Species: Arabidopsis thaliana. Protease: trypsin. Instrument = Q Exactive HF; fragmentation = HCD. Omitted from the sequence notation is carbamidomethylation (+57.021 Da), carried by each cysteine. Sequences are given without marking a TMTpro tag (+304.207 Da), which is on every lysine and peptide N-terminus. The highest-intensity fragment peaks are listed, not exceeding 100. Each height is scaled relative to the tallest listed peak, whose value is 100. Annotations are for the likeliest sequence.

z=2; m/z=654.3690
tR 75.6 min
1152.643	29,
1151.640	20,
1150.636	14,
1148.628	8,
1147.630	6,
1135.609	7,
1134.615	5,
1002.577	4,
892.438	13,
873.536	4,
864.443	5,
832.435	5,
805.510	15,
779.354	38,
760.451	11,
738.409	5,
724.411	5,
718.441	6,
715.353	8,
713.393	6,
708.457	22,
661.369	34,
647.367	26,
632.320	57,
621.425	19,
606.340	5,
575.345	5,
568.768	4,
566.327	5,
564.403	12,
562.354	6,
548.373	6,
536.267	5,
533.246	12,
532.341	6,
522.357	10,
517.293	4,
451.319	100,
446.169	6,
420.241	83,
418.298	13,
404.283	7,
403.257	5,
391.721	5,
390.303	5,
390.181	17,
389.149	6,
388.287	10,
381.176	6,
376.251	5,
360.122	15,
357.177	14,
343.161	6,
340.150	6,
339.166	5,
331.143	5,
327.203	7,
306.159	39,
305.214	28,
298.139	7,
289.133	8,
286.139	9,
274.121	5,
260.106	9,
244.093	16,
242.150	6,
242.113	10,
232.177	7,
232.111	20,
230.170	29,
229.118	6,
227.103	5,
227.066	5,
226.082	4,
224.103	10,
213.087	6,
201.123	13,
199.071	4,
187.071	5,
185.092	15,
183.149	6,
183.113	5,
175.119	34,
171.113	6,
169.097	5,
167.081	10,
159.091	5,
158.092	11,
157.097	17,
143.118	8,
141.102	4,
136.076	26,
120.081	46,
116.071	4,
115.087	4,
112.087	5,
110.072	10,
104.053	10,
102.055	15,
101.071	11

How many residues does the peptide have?
The peptide is 8 residues long.

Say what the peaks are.
306.159: y2 | 175.119: y1 | 661.369: y5 | 305.214: whole tag | 647.367: b3 | 102.055: immonium E | 418.298: b1 | 760.451: b4 | 158.092: y1-NH3 | 104.053: immonium M | 289.133: y2-NH3 | 532.341: b2 | 390.303: a1 | 112.087: immonium R-NH3 | 873.536: b5 | 1002.577: b6

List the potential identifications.
- LNDILEMR - secure, 99%